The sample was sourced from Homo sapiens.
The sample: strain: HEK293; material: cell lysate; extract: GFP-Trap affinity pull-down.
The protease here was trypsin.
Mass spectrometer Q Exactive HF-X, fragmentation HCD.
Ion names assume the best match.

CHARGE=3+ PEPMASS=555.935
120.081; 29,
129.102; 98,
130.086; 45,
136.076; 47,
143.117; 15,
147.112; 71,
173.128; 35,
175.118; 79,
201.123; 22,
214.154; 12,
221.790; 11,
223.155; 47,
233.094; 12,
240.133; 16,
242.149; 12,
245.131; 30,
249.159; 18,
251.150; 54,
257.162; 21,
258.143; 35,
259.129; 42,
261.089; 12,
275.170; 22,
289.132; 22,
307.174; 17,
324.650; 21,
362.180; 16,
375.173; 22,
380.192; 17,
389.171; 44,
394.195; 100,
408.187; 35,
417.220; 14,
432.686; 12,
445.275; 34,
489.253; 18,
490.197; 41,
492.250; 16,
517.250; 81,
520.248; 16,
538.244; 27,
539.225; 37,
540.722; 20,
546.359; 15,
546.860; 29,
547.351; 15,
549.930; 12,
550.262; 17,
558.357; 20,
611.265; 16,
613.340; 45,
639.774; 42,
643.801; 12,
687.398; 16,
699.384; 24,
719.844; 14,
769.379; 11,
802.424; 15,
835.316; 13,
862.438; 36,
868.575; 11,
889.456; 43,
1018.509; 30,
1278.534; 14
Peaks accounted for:
ion	m/z
y1	147.112
y2	275.170
y4	445.275
y5	558.357
y6	687.398
y7	802.424
y8	889.456
y9	1018.509
y11++	643.801
b2	251.150
b3	380.192
b4	517.250
b4++	259.129
b5++	324.650
b6++	389.171
b7++	432.686
b8++	490.197
b10++	611.265
b11	1278.534
b11++	639.774
y1-H2O	129.102
y1-NH3	130.086
y2-H2O	257.162
y2-NH3	258.143
b3-H2O	362.180
a2	223.155
a4	489.253
precursor-H2O+++	549.930
precursor-NH3+++	550.262
internal LQ-CO	214.154
internal ME-CO	233.094
internal LQ	242.149
internal ME	261.089
Proposed peptides: {"HIEHMESDELGLQK": "99%"}
Calculated monoisotopic mass: 1664.7828 Da; Share of listed intensity explained: 54%; Cleavages seen: 12 of 13; Protein match: E3 ubiquitin-protein ligase BRE1B (RNF40, O75150); Residues: 426-439; Taxon: Homo sapiens; Measured neutral mass: 1664.783 Da